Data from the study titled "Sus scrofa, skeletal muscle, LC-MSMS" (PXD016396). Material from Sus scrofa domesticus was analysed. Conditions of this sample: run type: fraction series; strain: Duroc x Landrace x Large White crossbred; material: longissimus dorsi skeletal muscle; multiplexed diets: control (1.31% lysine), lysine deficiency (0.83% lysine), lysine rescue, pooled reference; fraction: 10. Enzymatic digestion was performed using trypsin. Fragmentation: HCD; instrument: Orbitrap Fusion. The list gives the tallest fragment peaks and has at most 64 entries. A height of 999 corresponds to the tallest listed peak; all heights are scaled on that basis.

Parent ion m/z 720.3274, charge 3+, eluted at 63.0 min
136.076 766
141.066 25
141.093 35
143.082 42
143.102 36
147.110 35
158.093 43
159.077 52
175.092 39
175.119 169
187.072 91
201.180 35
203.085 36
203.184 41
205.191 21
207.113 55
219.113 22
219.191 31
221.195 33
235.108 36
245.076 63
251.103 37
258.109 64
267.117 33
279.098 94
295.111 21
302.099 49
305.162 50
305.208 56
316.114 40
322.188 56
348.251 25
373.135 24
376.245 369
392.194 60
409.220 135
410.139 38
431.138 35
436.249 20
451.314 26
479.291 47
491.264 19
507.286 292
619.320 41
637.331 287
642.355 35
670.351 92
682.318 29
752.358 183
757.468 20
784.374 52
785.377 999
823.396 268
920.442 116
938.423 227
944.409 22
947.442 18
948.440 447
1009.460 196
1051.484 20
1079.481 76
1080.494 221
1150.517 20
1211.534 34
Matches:
1. (itraq8)-AMYDYMAADADEVSFR [very high, 99%]
Mods: an iTRAQ 8-plex tag on the N-terminus
Theoretical neutral mass: 2157.9654 Da
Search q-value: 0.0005
Stretches of unproven order: E12-V13
Labelled peaks: y1 at 175.119; y2 at 322.188; y3 at 409.220; y5 at 637.331; y6 at 752.358; y7 at 823.396; y8 at 938.423; y9 at 1009.460; y10 at 1080.494; y11 at 1211.534; b1 at 376.245; b2 at 507.286; b3 at 670.351; b4 at 785.377; b5 at 948.440; b6 at 1079.481; b7 at 1150.517; y1-NH3 at 158.093; y2-NH3 at 305.162; y3-NH3 at 392.194; y4-NH3 at 491.264; y5-H2O at 619.320; a1 at 348.251; a2 at 479.291; a3 at 642.355; a5 at 920.442; a6 at 1051.484; internal AA at 143.082; internal AD-CO at 159.077; internal AD at 187.072; internal MA at 203.085; internal SF-CO at 207.113; internal SF at 235.108; internal DE at 245.076; internal YD-CO at 251.103; internal AAD at 258.109; internal MY-CO at 267.117; internal YD at 279.098; internal MY at 295.111; internal DAD at 302.099; internal ADE at 316.114; internal ADAD at 373.135; internal MYD at 410.139; internal DADE at 431.138; immonium Y at 136.076